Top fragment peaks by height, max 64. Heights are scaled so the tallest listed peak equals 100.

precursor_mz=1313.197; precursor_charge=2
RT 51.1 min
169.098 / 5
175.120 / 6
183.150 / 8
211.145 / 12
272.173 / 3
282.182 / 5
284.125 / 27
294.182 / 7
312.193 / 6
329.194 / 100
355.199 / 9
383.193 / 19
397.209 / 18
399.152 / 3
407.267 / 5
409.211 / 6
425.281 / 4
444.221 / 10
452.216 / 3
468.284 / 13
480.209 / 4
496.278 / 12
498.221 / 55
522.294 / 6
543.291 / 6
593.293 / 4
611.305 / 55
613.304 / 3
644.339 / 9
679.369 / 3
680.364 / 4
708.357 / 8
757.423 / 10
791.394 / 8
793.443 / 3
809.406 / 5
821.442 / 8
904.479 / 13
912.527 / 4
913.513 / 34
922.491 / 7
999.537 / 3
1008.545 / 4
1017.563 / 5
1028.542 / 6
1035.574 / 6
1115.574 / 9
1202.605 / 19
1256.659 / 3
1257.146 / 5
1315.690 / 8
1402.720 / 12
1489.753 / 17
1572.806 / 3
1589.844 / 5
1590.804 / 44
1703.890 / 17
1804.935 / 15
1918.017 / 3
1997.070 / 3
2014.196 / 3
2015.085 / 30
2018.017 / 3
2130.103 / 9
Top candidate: IPADVDPLTITSSLSSDGVLTVN[+0.9840]GPR
How sure: strong, 90%
Other candidates: none close
Bond coverage: 23 of 25
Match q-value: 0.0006
Taxon: Homo sapiens
Fragment matches:
169.098 / 5 int PA
175.120 / 6 y1
183.150 / 8 a2
211.145 / 12 b2
272.173 / 3 y2
282.182 / 5 b3
284.125 / 27 int PAD
294.182 / 7 int PLT-H2O
312.193 / 6 int PLT
329.194 / 100 y3
355.199 / 9 none
383.193 / 19 int PADV
397.209 / 18 b4
399.152 / 3 none
407.267 / 5 none
409.211 / 6 none
425.281 / 4 none
444.221 / 10 y4
452.216 / 3 none
468.284 / 13 a5
480.209 / 4 none
496.278 / 12 b5
498.221 / 55 int PADVD
522.294 / 6 none
543.291 / 6 y5
593.293 / 4 b6-H2O
611.305 / 55 b6
613.304 / 3 none
644.339 / 9 y6
679.369 / 3 none
680.364 / 4 a7
708.357 / 8 b7
757.423 / 10 y7
791.394 / 8 none
793.443 / 3 a8
809.406 / 5 none
821.442 / 8 b8
904.479 / 13 b9-H2O
912.527 / 4 none
913.513 / 34 y9
922.491 / 7 b9
999.537 / 3 none
1008.545 / 4 none
1017.563 / 5 b10-H2O
1028.542 / 6 y10
1035.574 / 6 b10
1115.574 / 9 y11
1202.605 / 19 y12
1256.659 / 3 none
1257.146 / 5 none
1315.690 / 8 y13
1402.720 / 12 y14
1489.753 / 17 y15
1572.806 / 3 none
1589.844 / 5 none
1590.804 / 44 y16
1703.890 / 17 y17
1804.935 / 15 y18
1918.017 / 3 y19
1997.070 / 3 y20-H2O
2014.196 / 3 none
2015.085 / 30 y20
2018.017 / 3 none
2130.103 / 9 y21

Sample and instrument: The origin of the sample is Homo sapiens. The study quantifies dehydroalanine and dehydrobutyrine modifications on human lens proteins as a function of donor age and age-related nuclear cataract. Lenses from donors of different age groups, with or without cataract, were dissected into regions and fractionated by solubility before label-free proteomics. Experimental condition: material: lens fiber cells; extract: urea-insoluble fraction; lens region: inner nucleus. The protein sample was treated with trypsin for digestion. The mass spectrometer used was Q Exactive, with HCD as the fragmentation method.